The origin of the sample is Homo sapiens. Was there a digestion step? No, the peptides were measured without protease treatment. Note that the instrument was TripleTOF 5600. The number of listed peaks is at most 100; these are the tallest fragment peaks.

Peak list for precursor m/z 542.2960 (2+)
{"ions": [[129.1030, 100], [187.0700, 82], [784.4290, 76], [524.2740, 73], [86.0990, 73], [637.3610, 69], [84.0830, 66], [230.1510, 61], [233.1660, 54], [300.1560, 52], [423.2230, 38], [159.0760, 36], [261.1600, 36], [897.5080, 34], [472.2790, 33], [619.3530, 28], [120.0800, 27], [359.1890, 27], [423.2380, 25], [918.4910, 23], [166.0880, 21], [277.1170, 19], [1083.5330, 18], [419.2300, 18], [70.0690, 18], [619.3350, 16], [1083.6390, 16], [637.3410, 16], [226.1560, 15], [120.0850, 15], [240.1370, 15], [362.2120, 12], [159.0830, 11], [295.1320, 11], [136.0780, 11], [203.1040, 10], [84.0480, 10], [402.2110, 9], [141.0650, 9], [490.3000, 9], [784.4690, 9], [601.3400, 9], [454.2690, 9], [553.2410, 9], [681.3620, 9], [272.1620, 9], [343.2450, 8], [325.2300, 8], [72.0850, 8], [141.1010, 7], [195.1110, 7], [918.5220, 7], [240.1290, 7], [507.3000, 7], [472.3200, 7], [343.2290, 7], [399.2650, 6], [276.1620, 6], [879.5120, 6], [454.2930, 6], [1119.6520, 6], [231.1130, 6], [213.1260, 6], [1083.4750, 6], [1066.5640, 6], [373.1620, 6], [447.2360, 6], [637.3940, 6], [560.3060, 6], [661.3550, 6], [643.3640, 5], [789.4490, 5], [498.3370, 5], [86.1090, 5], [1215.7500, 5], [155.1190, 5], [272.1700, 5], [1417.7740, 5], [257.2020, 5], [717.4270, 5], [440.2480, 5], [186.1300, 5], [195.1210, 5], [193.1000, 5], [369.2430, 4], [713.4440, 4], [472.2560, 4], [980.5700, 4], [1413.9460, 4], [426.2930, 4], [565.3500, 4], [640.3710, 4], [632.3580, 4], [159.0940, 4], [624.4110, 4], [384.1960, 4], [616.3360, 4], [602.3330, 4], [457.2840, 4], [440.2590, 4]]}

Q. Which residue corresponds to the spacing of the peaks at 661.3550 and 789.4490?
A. Observed difference: 128.0940. Matching residue: lysine (K). Residue mass: 128.0950.

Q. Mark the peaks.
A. 166.09 [y1], 295.13 [y2], 423.22 [y3], 524.27 [y4], 637.36 [y5], 784.43 [y6], 897.51 [y7], 187.07 [b2], 300.16 [b3], 560.31 [b5], 661.36 [b6], 789.45 [b7], 918.49 [b8], 277.12 [y2-H2O], 619.35 [y5-H2O], 384.20 [y6-NH3++], 879.51 [y7-H2O], 440.25 [y7-H2O++], 159.08 [a2], 272.16 [a3], 230.15 [internal-TK], 233.17 [internal-LF-CO], 261.16 [internal-LF], 472.28 [internal-LTKE], 490.30 [internal-FLTK], 86.10 [immonium L/I], 120.08 [immonium F]

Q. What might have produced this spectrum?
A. GELFLTKEF (99%)